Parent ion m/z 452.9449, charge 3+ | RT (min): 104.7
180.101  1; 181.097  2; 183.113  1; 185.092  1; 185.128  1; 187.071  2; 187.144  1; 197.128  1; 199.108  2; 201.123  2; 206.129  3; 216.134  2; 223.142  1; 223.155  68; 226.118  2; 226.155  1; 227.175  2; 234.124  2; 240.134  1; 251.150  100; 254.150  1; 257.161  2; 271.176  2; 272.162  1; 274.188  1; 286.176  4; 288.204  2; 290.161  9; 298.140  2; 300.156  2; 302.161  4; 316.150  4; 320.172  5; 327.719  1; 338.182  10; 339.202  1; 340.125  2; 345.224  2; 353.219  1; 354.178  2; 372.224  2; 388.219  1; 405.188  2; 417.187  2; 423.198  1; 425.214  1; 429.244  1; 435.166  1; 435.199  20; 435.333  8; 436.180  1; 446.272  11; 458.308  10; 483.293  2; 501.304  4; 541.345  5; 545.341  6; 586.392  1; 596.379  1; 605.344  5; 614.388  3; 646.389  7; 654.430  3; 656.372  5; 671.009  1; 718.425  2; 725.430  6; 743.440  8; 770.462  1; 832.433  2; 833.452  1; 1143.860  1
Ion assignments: 274.188 y2, 345.224 y3, 446.272 y4, 545.341 y5, 646.389 y6, 743.440 y7, 372.224 y7^2+, 216.134 b2, 388.219 b4, 501.304 b5, 614.388 b6, 257.161 y2-NH3, 429.244 y4-NH3, 725.430 y7-H2O, 199.108 b2-NH3, 300.156 b3-NH3, 483.293 b5-H2O, 596.379 b6-H2O, 586.392 a6, 183.113 TV-H2O internal, 185.128 AL internal, 201.123 TV internal, 227.175 LL internal, 254.150 VTA-H2O internal, 272.162 VTA internal, 286.176 TAL internal
Suggested sequence: SKTALLPTVTAVR (prob. 99%)
Modified residues: none | Chemical formula: C60H109N17O18 | Theoretical neutral mass: 1355.8136 Da | Mass error: -0.6 ppm | Matched intensity: 20% | Cleavages seen: 9 of 12 | Organism: Chlorobaculum tepidum | Neutral mass: 1355.813 Da

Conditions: Derived from Chlorobaculum tepidum TLS. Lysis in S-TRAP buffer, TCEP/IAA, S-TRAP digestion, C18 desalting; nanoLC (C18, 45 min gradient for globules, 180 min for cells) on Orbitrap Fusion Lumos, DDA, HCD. Conditions of this sample: material: whole cell lysate; time: 40 hours post incubation. Cleaved with trypsin. MS2 fragmentation method: HCD.